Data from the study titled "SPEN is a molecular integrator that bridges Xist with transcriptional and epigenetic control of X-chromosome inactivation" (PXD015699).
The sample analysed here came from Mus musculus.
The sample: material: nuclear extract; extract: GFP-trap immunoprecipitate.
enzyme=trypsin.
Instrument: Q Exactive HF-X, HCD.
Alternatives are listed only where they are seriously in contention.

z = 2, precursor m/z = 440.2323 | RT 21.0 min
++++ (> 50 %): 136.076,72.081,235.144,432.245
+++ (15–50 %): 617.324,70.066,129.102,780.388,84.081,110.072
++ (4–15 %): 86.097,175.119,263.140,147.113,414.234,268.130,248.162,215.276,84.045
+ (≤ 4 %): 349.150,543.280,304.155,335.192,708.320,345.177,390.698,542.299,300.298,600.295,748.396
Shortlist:
- VYGQPSTK: 99%
Modified residues: none
Formula: C39H62N10O13
Calculated monoisotopic mass: 878.4498 Da
Precursor neutral mass: 878.450 Da
Assigned peaks: 147.113 -> y1; 248.162 -> y2; 335.192 -> y3; 432.245 -> y4; 617.324 -> y6; 780.388 -> y7; 390.698 -> y7^2; 263.140 -> b2; 129.102 -> y1-18; 414.234 -> y4-18; 543.280 -> y5-17; 600.295 -> y6-17; 235.144 -> a2; 349.150 -> int(YGQ); 70.066 -> P immonium; 72.081 -> V immonium; 84.045 -> Q-17 immonium; 84.081 -> K-17 immonium; 136.076 -> Y immonium